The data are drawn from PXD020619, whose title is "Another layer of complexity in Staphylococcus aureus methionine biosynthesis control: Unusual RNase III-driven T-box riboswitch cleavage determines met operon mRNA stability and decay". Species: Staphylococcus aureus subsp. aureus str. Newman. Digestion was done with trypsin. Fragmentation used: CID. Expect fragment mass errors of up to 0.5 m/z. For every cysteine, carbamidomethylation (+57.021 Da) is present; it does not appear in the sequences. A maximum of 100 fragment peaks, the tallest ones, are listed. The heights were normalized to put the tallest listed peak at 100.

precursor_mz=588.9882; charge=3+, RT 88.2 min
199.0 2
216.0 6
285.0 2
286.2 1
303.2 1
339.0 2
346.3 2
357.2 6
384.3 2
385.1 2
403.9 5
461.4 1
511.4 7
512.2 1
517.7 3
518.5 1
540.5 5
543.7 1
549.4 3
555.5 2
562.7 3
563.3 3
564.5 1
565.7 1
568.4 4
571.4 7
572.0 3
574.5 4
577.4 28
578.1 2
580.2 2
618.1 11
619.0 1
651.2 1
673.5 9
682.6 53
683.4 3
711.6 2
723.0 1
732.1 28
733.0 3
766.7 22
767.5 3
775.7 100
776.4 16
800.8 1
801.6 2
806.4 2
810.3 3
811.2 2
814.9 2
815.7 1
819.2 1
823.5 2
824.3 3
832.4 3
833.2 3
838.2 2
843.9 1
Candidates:
* TNSVESLLDDKFIRK	0.99
PTMs: none; Formula: C77H129N21O26; Theoretical neutral mass: 1763.9418 Da; Explained intensity: 62%; Cleavages seen: 6 of 14; Source protein: Probable glycine dehydrogenase (decarboxylating) subunit 2 (gcvPB, A6QH79); Taxon: Staphylococcus aureus; Stretches of unproven order: S3-V4, E5-S6, L7-D9, D10-K11, F12-K15
Ion assignments: 199.0 -> b2-NH3; 216.0 -> b2; 563.3 -> y4; 564.5 -> y4 M+1; 574.5 -> y9²⁺; 618.1 -> y10²⁺ or b6; 673.5 -> y11-H2O²⁺ or y5-H2O; 682.6 -> y11²⁺; 732.1 -> y12²⁺ or b13²⁺; 766.7 -> y13-H2O²⁺ or y13-NH3²⁺; 775.7 -> y13²⁺; 806.4 -> y6; 832.4 -> y14²⁺